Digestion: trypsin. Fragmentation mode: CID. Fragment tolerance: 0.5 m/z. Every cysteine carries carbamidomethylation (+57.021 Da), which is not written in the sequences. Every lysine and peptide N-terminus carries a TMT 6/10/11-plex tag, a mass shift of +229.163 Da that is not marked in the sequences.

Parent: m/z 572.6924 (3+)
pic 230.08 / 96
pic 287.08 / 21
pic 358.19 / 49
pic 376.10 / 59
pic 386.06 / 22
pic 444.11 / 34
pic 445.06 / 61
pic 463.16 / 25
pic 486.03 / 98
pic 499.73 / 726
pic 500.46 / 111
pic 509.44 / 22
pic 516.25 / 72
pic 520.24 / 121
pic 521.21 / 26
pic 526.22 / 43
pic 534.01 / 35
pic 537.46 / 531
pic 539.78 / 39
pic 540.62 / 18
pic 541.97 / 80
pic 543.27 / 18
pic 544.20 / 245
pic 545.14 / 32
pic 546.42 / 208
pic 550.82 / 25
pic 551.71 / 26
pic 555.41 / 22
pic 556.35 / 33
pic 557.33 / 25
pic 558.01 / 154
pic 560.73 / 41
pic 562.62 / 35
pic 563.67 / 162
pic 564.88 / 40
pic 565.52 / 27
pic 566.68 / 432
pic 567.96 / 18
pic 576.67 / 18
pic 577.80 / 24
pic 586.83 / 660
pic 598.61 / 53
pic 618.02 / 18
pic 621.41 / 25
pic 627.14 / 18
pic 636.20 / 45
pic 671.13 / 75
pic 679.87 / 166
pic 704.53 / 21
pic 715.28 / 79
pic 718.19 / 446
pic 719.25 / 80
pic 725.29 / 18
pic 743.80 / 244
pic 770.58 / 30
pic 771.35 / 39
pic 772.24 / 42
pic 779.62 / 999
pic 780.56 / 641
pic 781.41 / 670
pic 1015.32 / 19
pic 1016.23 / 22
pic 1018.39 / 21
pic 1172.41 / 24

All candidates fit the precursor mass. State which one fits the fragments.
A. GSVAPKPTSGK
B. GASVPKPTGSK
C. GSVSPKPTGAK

B = GASVPKPTGSK.

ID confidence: secure
Ion assignments: y1 +K at 376.10; y2 +S at 463.16; y3 +G at 520.24; y4 +T at 621.41; y5 +P at 718.19; y7++ +PK at 586.83; y8++ +V at 636.20; y9++ +S at 679.87; y10++ +A at 715.28; b1 +G at 287.08; b4 +ASV at 544.20; b6++ +PK at 499.73; b4-H2O at 526.22; precursor-H2O+++ at 566.68; y3 13C at 521.21; b4 13C at 545.14; y5 13C at 719.25